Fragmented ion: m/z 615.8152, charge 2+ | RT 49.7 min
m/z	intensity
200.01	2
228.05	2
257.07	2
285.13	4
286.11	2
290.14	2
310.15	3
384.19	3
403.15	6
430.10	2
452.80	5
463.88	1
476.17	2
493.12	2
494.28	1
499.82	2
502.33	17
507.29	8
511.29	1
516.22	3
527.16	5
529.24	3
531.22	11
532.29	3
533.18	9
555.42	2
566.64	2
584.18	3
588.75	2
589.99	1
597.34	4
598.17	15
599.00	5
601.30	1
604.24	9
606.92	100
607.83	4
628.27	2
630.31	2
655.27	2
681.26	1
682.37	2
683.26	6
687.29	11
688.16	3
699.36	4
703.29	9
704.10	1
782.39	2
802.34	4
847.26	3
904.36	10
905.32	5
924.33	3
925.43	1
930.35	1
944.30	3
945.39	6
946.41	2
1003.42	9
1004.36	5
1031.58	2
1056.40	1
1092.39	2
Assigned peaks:
228.05	b2
290.14	y2
310.15	b3-NH3
384.19	b4
403.15	y3
452.80	y8++
502.33	y9++
516.22	a5
527.16	b5-NH3
531.22	y4
532.29	y4 M+1
584.18	b6-NH3
606.92	parent-H2O++
683.26	b7-NH3
687.29	y6
688.16	y6 M+1
847.26	y7
904.36	y8
905.32	y8 M+1
924.33	b9-NH3
925.43	b9-NH3 M+1
1003.42	y9
1004.36	y9 M+1
Interpretation: QVVGC[+57.0215]GVQLDR
How sure: 0.99
Next best: n/a
PTMs: carbamidomethylation on C5 | Calculated monoisotopic mass: 1229.6187 Da | Precursor mass error: -2.3 ppm | Intensity explained: 62% | Cleavages seen: 7 of 10 | Neutral mass: 1229.616 Da

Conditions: Material from Pieris rapae rapae was analysed. Experimental condition: health: wild-caught adult male. Enzyme: trypsin. Fragmentation: CID; instrument: Orbitrap Fusion Lumos. The fragment scans are low resolution (about ±0.5 m/z).